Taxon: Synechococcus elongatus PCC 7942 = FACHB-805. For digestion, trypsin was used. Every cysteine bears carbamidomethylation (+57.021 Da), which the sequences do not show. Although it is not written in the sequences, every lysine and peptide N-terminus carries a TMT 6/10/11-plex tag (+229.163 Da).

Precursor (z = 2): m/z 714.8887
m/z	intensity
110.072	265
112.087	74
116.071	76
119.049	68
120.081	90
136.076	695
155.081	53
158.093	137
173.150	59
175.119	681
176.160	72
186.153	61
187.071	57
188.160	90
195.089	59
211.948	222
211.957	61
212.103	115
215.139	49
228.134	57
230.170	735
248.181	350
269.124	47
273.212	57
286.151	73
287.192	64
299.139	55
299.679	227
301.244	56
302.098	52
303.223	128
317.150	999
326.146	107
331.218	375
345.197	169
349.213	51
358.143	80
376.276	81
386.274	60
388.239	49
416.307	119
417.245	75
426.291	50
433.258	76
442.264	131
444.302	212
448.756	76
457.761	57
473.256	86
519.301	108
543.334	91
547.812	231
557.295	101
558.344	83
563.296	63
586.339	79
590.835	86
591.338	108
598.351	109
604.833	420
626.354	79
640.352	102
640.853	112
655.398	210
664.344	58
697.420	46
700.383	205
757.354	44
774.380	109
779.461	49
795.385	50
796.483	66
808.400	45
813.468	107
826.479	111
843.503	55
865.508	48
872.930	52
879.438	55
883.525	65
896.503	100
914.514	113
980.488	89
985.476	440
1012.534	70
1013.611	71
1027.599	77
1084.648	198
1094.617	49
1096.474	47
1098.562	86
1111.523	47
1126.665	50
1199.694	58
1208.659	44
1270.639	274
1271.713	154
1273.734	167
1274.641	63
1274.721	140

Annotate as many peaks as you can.
| m/z | ion |
|---|---|
| 175.119 | y1 +R |
| 417.245 | y3 +LE |
| 774.380 | y6 +PME |
| 985.476 | y8 +PN |
| 1098.562 | y9 +I |
| 331.218 | b1 +T |
| 444.302 | b2 +I |
| 655.398 | b4 +PN |
| 1012.534 | b7 +PME |
| 158.093 | y1-NH3 |
| 286.151 | y2-H2O |
| 757.354 | y6-NH3 |
| 426.291 | b2-H2O |
| 303.223 | a1 |
| 416.307 | a2 |
| 358.143 | internal-PME |
| 112.087 | imm. R-NH3 |
| 230.170 | tag ion |

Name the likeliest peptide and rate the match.
TIPNPMELER, probability 99%
Further peaks fit a co-eluting peptide: DAGLNLTLVQR (2+), giving b3 473.256, b4 586.339, b5 700.383, b6 813.468, y7 843.503, b7 914.514, y9 1013.611, b8 1027.599, y10 1084.648, b9 1126.665